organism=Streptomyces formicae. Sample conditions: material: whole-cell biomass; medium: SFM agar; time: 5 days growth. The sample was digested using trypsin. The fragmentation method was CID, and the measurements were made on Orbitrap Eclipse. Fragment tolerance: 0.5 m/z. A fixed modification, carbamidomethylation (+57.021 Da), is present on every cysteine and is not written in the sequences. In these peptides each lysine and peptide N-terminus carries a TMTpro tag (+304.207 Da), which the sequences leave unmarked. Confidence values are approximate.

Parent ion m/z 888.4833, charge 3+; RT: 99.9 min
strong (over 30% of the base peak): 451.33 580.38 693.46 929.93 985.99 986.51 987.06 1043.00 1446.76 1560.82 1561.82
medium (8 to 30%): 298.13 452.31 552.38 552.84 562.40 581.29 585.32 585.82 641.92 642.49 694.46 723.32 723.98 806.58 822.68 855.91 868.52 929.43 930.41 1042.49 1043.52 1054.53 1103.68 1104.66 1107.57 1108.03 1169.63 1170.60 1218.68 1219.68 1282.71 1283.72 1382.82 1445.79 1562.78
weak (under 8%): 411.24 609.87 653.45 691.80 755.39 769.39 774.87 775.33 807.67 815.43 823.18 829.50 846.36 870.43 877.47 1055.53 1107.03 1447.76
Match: VTSYIDADLYDPEAILEK - 99%
Formula: C109[13C]14H193N21[15N]4O39
Error: +1.6 ppm
From protein: S-adenosyl methyltransferase (KY5_6583c, A0A291QIR1)
Position in protein: 144-161
Organism: Streptomyces formicae
Specificity: one end was not made by the enzyme
Order not fixed by the main ion series: V1-Y4, D6-A7
Identified fragments:
y1 451.33
y2 580.38
y3 693.46
y4 806.58
y5 877.47
y7 1103.68
y7 2+ 552.38
y8 1218.68
y8 2+ 609.87
y9 2+ 691.80
b4 755.39
b5 868.52
b7 1054.53
b8 1169.63
b8 2+ 585.32
b9 1282.71
b9 2+ 641.92
b10 1445.79
b10 2+ 723.32
b11 1560.82
b12 2+ 829.50
b14 2+ 929.93
b15 2+ 985.99
b16 2+ 1043.00
b17 2+ 1107.03
y2-H2O 562.40
y1 isotope 452.31
y2 isotope 581.29
y3 isotope 694.46
y4 isotope 807.67
b7 isotope 1055.53
y7 isotope 1104.66
b8 isotope 1170.60
y8 isotope 1219.68
b9 isotope 1283.72